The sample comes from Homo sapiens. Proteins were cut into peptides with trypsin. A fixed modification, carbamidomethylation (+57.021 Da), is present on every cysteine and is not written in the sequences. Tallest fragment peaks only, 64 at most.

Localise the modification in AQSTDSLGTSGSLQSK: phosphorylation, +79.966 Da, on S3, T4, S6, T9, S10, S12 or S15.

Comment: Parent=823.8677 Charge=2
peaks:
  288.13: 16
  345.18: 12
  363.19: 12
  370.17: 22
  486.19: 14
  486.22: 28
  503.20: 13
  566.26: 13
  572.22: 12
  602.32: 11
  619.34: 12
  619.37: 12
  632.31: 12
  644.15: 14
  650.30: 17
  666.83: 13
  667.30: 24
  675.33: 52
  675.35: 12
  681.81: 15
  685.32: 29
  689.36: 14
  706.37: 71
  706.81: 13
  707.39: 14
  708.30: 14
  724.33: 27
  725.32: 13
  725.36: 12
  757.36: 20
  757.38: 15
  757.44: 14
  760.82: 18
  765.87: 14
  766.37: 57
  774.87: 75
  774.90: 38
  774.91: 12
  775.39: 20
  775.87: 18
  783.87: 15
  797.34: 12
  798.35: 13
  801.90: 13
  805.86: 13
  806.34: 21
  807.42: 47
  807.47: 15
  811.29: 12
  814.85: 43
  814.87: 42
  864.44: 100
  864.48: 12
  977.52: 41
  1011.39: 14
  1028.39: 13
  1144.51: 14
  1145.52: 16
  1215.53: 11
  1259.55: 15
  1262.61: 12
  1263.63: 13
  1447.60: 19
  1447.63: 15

Modification site S6, peptide AQSTDS[Phospho]LGTSGSLQSK. A fit to b5 at 503.20, y11 at 1144.51 and y12 at 1259.55 is obtained with S6 and not with T4. Checked against b5 at 503.20, y11 at 1144.51 and y12 at 1259.55: S6 fits, no fit for S3. The evidence from y8 at 807.42, y9 at 864.44 and y10 at 977.52 fits S6 and not T9.

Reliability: 0.98
Interpreted peaks:
y3-NH3: 345.18
b4-H2O: 370.17
b5-NH3: 486.19
b5: 503.20
b6-H3PO4: 572.22
y6-NH3: 602.32
y6: 619.34
y14-H3PO4(2+): 675.33
b7-H3PO4: 685.32
y7: 706.37
precursor-H3PO4(2+): 774.87
y8: 807.42
precursor-H2O(2+): 814.87
y9: 864.44
y10: 977.52
b10: 1028.39
y11: 1144.51
y11 13C: 1145.52
y12: 1259.55
y13-H3PO4: 1262.61
y14: 1447.63